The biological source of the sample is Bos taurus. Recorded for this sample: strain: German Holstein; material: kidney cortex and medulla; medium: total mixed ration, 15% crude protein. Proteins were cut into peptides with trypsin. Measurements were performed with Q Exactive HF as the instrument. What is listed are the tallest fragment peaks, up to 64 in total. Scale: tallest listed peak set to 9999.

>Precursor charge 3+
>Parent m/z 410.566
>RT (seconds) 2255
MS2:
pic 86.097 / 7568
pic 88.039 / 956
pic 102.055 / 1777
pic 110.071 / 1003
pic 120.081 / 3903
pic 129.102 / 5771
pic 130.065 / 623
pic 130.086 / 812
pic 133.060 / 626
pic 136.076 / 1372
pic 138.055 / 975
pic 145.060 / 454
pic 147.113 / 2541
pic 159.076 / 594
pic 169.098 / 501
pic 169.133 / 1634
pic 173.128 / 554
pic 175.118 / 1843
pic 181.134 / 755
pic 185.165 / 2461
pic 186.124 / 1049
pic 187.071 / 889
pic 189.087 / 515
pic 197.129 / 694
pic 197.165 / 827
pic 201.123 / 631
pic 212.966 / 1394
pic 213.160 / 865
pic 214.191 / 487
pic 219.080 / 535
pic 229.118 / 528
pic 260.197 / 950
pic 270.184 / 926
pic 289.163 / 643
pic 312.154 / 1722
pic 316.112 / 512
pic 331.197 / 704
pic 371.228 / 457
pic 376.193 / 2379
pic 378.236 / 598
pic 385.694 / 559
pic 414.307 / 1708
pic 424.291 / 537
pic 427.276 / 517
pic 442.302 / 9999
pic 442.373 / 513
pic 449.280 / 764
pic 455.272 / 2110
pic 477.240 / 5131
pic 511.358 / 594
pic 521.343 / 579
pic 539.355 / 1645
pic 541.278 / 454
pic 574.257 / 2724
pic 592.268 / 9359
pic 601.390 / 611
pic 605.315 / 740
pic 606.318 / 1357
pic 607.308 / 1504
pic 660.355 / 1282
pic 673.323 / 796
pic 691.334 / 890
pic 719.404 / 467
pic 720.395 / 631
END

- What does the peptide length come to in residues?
  A total of 11 residues.

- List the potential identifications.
  KISIPVDTSNR
ID confidence: confident, 99%
Lower-ranked matches: -

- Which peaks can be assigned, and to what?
  y1 at 175.118, y2 at 289.163, y3 at 376.193, y4 at 477.240, y5 at 592.268, y6 at 691.334, b4 at 442.302, b5 at 539.355, b5^2 at 270.184, y5-H2O at 574.257, y6-H2O at 673.323, y7-H2O^2 at 385.694, b4-H2O at 424.291, b5-H2O at 521.343, a2 at 214.191, a4 at 414.307, a5 at 511.358, internal PV-CO at 169.133, internal IS-CO at 173.128, internal TS at 189.087, internal PV at 197.129, internal IS at 201.123, internal PVD at 312.154, imm L/I at 86.097, imm D at 88.039